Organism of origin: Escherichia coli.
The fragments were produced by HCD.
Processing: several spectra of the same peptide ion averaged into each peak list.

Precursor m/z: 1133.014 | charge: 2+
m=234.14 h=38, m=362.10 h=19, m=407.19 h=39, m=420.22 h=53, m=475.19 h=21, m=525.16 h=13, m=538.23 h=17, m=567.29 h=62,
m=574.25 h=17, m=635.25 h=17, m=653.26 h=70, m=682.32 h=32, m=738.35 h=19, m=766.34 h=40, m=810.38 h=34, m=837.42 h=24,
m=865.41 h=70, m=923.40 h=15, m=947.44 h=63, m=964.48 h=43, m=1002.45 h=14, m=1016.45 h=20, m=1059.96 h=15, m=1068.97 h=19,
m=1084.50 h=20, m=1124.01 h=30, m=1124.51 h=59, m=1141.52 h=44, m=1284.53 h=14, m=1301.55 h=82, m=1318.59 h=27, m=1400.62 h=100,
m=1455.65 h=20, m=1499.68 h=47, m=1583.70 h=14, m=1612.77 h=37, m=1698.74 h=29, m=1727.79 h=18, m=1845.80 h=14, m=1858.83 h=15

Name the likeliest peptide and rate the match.
KYDMDLVVC(+57.02)GHHQDFWSK
Estimated confidence: 0.99

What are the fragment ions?
1400.62 -> y11, 1301.55 -> y10, 653.26 -> b5, 865.41 -> b7, 947.44 -> y7, 567.29 -> y4, 1124.51 -> b9, 420.22 -> y3, 1499.68 -> y12, 1141.52 -> y9, 964.48 -> b8, 766.34 -> b6, 407.19 -> b3, 234.14 -> y2, 1612.77 -> y13, 810.38 -> y6, 682.32 -> y5, 1124.01 -> precursor-H2O 2+, 1698.74 -> b14, 1318.59 -> b11, 837.42 -> a7, 475.19 -> int. DMDL, 1455.65 -> b12, 1016.45 -> b16 2+, 1084.50 -> y8, 738.35 -> a6, 362.10 -> int. DMD, 1068.97 -> y17 2+, 1727.79 -> y14, 635.25 -> b5-H2O, 538.23 -> b4, 1059.96 -> b17 2+, 923.40 -> b15 2+, 1858.83 -> y15, 1845.80 -> b15, 1284.53 -> y10-NH3, 1583.70 -> b13, 525.16 -> int. YDMD

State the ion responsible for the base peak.
The annotation at m/z 1400.62 is y11, which stands for the last 11 residues (VCGHHQDFWSK), charge 1+.

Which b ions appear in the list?
b3, b4, b5, b6, b7, b8, b9, b11, b12, b13, b14, b15, b16 and b17.